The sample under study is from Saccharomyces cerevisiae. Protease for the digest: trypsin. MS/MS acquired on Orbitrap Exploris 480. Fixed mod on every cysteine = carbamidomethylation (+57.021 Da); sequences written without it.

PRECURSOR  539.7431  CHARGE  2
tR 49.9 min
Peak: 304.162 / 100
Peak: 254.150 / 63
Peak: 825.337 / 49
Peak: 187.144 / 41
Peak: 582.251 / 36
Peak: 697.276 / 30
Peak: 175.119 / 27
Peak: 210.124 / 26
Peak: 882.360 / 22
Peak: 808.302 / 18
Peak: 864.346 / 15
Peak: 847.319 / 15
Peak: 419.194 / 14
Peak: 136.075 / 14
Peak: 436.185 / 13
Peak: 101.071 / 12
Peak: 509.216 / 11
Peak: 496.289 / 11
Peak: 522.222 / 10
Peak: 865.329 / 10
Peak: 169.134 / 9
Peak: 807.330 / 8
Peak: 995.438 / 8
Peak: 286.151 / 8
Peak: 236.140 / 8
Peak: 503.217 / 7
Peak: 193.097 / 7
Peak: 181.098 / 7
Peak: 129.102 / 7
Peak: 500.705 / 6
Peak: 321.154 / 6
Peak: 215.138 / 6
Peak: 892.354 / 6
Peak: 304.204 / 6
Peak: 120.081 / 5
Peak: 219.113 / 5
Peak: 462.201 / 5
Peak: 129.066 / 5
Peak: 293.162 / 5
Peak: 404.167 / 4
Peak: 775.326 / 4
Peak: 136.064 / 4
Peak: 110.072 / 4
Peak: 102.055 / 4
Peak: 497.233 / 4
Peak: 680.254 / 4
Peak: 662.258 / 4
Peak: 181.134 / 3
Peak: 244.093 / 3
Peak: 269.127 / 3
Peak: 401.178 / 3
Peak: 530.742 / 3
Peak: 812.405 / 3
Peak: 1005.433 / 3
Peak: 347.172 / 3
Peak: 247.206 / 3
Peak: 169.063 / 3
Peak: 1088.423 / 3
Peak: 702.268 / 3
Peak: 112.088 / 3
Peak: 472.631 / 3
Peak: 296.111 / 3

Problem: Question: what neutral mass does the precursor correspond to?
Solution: 1077.472 Da, which is the difference m/z − 1.00728 multiplied by 2.

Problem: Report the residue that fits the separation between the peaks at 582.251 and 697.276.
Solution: That is a gap of 115.025, so it matches aspartate (D) (residue mass 115.027).

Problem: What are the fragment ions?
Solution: y1+ +R at 175.12, y2+ +E at 304.16, y4+ +YD at 582.25, y5+ +D at 697.28, y6+ +Q at 825.34, y7+ +G at 882.36, y8+ +L at 995.44, b3+ +T[Dehydrated]LG at 254.15, b5+ +QD at 497.23, b7+ +YD at 775.33, y2-H2O+ at 286.15, y3-H2O+ at 401.18, y5-NH3+ at 680.25, y6-H2O+ at 807.33, y6-H2O++ at 404.17, y7-H2O+ at 864.35, y7-NH3+ at 865.33, b3-H2O+ at 236.14, a2+ at 169.13, p-H2O++ at 530.74, internal QD at 244.09, Imm-Q at 101.07, Imm-E at 102.06, Imm-R-NH3 at 112.09, Imm-Y at 136.08

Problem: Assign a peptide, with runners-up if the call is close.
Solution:
#1 T[Dehydrated]LGQDYDER	85%

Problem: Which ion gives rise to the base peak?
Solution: The peak at m/z 304.162 is the ion y2+, which here means the last 2 residues (ER), charge 1+.

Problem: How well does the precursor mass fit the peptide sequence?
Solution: Theoretical m/z = 539.7436, thus error = -1.0 ppm.

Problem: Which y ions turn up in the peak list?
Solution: y1, y2, y4, y5, y6, y7 and y8.

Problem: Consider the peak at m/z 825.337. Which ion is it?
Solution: m/z 825.337 is identified as y6+, representing the last 6 residues (QDYDER), charge 1+.